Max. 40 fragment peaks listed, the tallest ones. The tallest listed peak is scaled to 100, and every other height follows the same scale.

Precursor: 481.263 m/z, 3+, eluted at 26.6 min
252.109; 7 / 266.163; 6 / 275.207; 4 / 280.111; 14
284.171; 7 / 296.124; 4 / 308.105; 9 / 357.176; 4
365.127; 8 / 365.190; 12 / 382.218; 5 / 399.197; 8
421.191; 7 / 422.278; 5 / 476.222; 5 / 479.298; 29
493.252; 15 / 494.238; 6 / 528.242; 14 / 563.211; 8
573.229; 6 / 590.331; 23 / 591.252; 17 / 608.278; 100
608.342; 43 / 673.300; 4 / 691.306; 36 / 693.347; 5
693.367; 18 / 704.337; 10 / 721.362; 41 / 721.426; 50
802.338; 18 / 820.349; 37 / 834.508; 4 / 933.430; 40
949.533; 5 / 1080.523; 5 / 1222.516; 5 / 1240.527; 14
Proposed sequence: NHLQDILEGFKK (prob. 0.99)
PTMs: none
Elemental formula: C65H104N18O19
Bond coverage: 9 of 11
Protein match: Keratin, type II cuticular Hb4 (Krt84, Q99M73)
Residues: 248-259
Protein's organism: Mus musculus
Precursor neutral mass: 1440.767 Da
Interpreted peaks:
252.109; 7 <b2> / 266.163; 6 <none> / 275.207; 4 <y2> / 280.111; 14 <none>
284.171; 7 <none> / 296.124; 4 <none> / 308.105; 9 <none> / 357.176; 4 <internal LQD>
365.127; 8 <none> / 365.190; 12 <b3> / 382.218; 5 <none> / 399.197; 8 <none>
421.191; 7 <none> / 422.278; 5 <y3> / 476.222; 5 <b4-NH3> / 479.298; 29 <y4>
493.252; 15 <b4> / 494.238; 6 <internal HLQD> / 528.242; 14 <none> / 563.211; 8 <none>
573.229; 6 <none> / 590.331; 23 <y5-H2O> / 591.252; 17 <b5-NH3> / 608.278; 100 <b5>
608.342; 43 <y5> / 673.300; 4 <none> / 691.306; 36 <none> / 693.347; 5 <none>
693.367; 18 <a6> / 704.337; 10 <b6-NH3> / 721.362; 41 <b6> / 721.426; 50 <y6>
802.338; 18 <none> / 820.349; 37 <none> / 834.508; 4 <y7> / 933.430; 40 <none>
949.533; 5 <y8> / 1080.523; 5 <none> / 1222.516; 5 <none> / 1240.527; 14 <none>

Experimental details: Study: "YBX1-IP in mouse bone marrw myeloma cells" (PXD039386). The sample analysed here came from Mus musculus. For digestion, trypsin was used. Precursors were fragmented using CID; instrument: Q Exactive HF.